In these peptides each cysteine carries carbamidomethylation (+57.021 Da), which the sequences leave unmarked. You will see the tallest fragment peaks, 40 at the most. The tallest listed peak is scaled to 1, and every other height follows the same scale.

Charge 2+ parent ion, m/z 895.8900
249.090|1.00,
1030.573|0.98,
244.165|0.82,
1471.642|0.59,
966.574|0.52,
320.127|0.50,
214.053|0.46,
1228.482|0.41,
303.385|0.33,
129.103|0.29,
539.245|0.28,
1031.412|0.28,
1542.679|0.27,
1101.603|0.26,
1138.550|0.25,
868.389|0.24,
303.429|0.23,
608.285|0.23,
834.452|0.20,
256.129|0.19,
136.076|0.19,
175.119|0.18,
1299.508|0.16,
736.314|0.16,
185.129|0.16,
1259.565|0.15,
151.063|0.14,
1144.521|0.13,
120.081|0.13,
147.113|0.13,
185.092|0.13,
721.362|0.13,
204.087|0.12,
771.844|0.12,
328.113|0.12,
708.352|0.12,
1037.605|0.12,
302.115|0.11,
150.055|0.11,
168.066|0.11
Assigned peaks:
| m/z | ion |
|---|---|
| 120.08 | F immonium |
| 129.10 | y1-H2O+ |
| 136.08 | Y immonium |
| 147.11 | y1+ |
| 185.09 | b2-CH4SO+ |
| 244.17 | y2+ |
| 249.09 | b2+ |
| 256.13 | b3-CH4SO+ |
| 302.12 | b3-H2O+ |
| 320.13 | b3+ |
| 328.11 | internal PDD |
| 708.35 | y6+ |
| 771.84 | y13++ |
| 868.39 | y7+ |
| 1259.57 | y10+ |
| 1471.64 | y12+ |
| 1542.68 | y13+ |
Candidates:
  TM(+15.99)APDDLYCFTTDPK, 99%
PTMs: oxidation on M2
Calculated mass: 1789.7539 Da
Matched intensity: 46%
Bond coverage: 7 of 14
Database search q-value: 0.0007
Measured neutral mass: 1789.765 Da
Order taken from the database: T1-M2, P4-D5, D6-Y8, F10-D13
Probable second peptide in the scan: ALENDM(+15.99)APVLIM(+15.99)ATNR/2 at m/z 895.95, with y1+ 175.12, b2+ 185.13, y5+ 608.29, y6+ 721.36, y7+ 834.45, y9+ 1030.57, y10+ 1101.60

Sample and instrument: Digestion: trypsin. Peptides were fragmented with HCD.